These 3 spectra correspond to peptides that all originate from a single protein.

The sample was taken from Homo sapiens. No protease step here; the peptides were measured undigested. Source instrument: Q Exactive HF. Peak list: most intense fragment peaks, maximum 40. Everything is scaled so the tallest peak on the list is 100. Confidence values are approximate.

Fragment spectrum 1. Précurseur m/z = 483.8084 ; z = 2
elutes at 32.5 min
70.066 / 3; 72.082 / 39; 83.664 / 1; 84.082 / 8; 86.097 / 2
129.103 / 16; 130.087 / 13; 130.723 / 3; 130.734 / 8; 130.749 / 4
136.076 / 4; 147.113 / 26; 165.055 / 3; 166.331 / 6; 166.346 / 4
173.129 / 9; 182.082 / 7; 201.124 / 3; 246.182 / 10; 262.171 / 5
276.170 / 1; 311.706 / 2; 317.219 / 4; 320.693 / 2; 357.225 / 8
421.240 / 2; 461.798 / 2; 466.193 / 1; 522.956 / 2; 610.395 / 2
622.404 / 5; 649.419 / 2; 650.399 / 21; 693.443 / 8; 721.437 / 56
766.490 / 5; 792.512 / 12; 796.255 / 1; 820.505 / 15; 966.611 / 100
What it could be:
1) TVRPPVAVK - 0.99
Peaks accounted for: y1 at 147.11, y2 at 246.18, y3 at 317.22, y6 at 610.40, y7 at 766.49, b2 at 201.12, b3 at 357.23, b5++ at 276.17, b6 at 650.40, b7 at 721.44, b8 at 820.51, y1-H2O at 129.10, y1-NH3 at 130.09, a2 at 173.13, a6 at 622.40, a7 at 693.44, a8 at 792.51, precursor at 966.61, immonium P at 70.07, immonium V at 72.08, immonium K-NH3 at 84.08

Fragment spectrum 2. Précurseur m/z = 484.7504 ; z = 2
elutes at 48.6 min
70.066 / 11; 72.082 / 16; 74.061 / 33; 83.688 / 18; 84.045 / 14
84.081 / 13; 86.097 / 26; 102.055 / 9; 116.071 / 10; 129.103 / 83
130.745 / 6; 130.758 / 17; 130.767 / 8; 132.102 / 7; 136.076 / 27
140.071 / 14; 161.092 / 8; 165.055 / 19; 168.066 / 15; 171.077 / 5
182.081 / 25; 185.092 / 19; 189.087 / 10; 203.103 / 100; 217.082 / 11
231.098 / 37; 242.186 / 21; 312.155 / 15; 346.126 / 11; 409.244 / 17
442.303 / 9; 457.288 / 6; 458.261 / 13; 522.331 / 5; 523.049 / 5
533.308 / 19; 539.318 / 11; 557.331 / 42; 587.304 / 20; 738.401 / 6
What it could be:
1) TEDTLKVY - 0.99
Peaks accounted for: y1 at 182.08, y3 at 409.24, y4 at 522.33, y6 at 738.40, b2 at 231.10, b3 at 346.13, a1 at 74.06, a2 at 203.10, internal TLKV at 442.30, internal DTLK at 458.26, immonium V at 72.08, immonium E-H2O at 84.05, immonium K-NH3 at 84.08, immonium L/I at 86.10, immonium E at 102.06, immonium Y at 136.08

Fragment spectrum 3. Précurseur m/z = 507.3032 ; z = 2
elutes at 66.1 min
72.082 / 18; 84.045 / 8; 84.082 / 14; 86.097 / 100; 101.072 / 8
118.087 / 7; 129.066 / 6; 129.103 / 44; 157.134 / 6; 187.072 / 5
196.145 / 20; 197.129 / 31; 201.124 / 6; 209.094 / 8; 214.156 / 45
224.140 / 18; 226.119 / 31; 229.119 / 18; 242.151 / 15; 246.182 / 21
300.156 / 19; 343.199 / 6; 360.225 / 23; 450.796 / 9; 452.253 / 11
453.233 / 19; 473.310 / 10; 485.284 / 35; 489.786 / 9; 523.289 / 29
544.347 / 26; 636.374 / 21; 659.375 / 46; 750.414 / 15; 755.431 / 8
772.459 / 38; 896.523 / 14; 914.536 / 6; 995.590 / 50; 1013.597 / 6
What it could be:
1) QIIDAINKV - 0.99
Peaks accounted for: y1 at 118.09, y2 at 246.18, y3 at 360.23, y4 at 473.31, y5 at 544.35, y6 at 659.38, y7 at 772.46, b2 at 242.15, b8 at 896.52, y3-NH3 at 343.20, y7-NH3 at 755.43, b2-H2O at 224.14, b4-H2O at 452.25, b4-NH3 at 453.23, b5-H2O at 523.29, b6-H2O at 636.37, b7-H2O at 750.41, a1 at 101.07, a2 at 214.16, precursor at 1013.60, internal DA at 187.07, internal ID-CO at 201.12, internal ID at 229.12, internal IDA at 300.16, immonium V at 72.08, immonium Q-NH3 at 84.05, immonium K-NH3 at 84.08, immonium L/I at 86.10

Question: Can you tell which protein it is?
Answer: Collagen alpha-3(VI) chain (COL6A3, P12111).